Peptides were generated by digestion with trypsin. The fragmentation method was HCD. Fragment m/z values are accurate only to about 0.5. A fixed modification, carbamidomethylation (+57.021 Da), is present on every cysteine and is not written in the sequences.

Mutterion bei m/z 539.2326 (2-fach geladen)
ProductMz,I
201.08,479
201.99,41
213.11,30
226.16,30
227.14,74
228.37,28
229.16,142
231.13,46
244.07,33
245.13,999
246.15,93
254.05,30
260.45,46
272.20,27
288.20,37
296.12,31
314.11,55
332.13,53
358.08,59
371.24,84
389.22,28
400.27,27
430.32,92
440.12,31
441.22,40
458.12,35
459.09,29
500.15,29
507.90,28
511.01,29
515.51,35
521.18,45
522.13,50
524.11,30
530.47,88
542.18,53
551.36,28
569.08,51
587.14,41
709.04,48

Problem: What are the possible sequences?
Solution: DIETTEGSPE (0.99)

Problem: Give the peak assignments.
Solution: {"a2": 201.08, "y2-H2O": 227.14, "b2": 229.16, "y2": 245.13, "y3-H2O": 314.11, "y3": 332.13, "b3": 358.08, "y4-H2O": 371.24, "y4": 389.22, "b4-H2O": 441.22, "y5-H2O": 500.15, "p-H2O²⁺": 530.47, "b5-H2O": 542.18}

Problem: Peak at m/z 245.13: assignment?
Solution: The peak at m/z 245.13 comes from y2, that is, the last 2 residues (PE), charge 1+.

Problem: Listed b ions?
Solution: b2 and b3.

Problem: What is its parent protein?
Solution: Alpha-acetolactate decarboxylase (alsD, Q04777), residues 246 to 255.

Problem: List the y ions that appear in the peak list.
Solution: y2, y3 and y4.